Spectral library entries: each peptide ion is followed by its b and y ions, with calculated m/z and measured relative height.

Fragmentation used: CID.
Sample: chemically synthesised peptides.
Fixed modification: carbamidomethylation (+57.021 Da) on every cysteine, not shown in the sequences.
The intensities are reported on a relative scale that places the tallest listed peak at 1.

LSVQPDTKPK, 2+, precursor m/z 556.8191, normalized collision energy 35
201.123   0.037 (b2)
244.166   0.052 (y2)
300.192   0.021 (b3)
343.198   0.008 (y6^2)
372.261   0.021 (y3)
407.227   0.026 (y7^2)
428.250   0.146 (b4)
456.761   0.129 (y8^2)
473.308   0.119 (y4)
483.766   0.030 (b9^2)
500.277   0.197 (y9^2)
525.303   0.132 (b5)
588.335   0.028 (y5)
640.330   0.037 (b6)
685.388   1.000 (y6)
741.378   0.014 (b7)
813.446   0.104 (y7)
869.473   0.043 (b8)
912.515   0.071 (y8)
966.525   0.023 (b9)
999.547   0.011 (y9)

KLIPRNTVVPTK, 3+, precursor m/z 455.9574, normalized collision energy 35
147.113   0.041 (y1)
173.110   0.002 (y3^2)
178.139   0.001 (b3^2)
222.644   0.001 (y4^2)
242.186   0.013 (b2)
248.160   0.015 (y2)
304.716   0.005 (b5^2)
322.703   0.001 (y6^2)
345.213   0.114 (y3)
355.270   0.034 (b3)
361.737   0.004 (b6^2)
379.724   0.005 (y7^2)
412.261   0.009 (b7^2)
444.282   0.323 (y4)
452.323   0.006 (b4)
461.795   0.004 (b8^2)
506.301   0.504 (y9^2)
511.329   0.107 (b9^2)
543.350   0.010 (y5)
559.856   0.025 (b10^2)
562.843   0.779 (y10^2)
608.424   0.003 (b5)
610.380   0.276 (b11^2)
619.385   1.000 (y11^2)
644.398   0.005 (y6)
758.441   0.005 (y7)
922.583   0.005 (b8)
1011.595   0.007 (y9)
1021.652   0.008 (b9)

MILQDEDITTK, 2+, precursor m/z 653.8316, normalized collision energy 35
245.132   0.274 (b2)
248.160   0.040 (y2)
289.163   0.005 (y5^2)
349.208   0.203 (y3)
358.216   0.125 (b3)
411.198   0.012 (y7^2)
462.292   0.076 (y4)
475.227   0.033 (y8^2)
486.274   0.127 (b4)
531.769   0.762 (y9^2)
577.319   0.092 (y5)
588.311   0.056 (y10^2)
601.301   0.116 (b5)
706.362   0.119 (y6)
730.344   0.034 (b6)
821.389   0.624 (y7)
845.371   0.061 (b7)
949.447   0.533 (y8)
958.455   0.172 (b8)
1059.503   0.050 (b9)
1062.531   1.000 (y9)
1160.550   0.241 (b10)
1175.615   0.015 (y10)

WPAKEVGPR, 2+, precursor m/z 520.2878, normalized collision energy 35
175.119   0.075 (y1)
214.634   0.007 (y4^2)
242.139   0.029 (b4^2)
272.172   0.083 (y2)
279.156   0.001 (y5^2)
284.139   0.136 (b2)
329.193   0.221 (y3)
343.203   0.039 (y6^2)
355.176   0.153 (b3)
356.195   0.037 (b6^2)
378.722   0.232 (y7^2)
427.248   1.000 (y8^2)
428.262   0.459 (y4)
433.232   0.083 (b8^2)
483.271   0.155 (b4)
557.304   0.414 (y5)
612.314   0.109 (b5)
685.399   0.233 (y6)
711.382   0.058 (b6)
756.436   0.459 (y7)
768.404   0.100 (b7)
853.489   0.263 (y8)
865.457   0.098 (b8)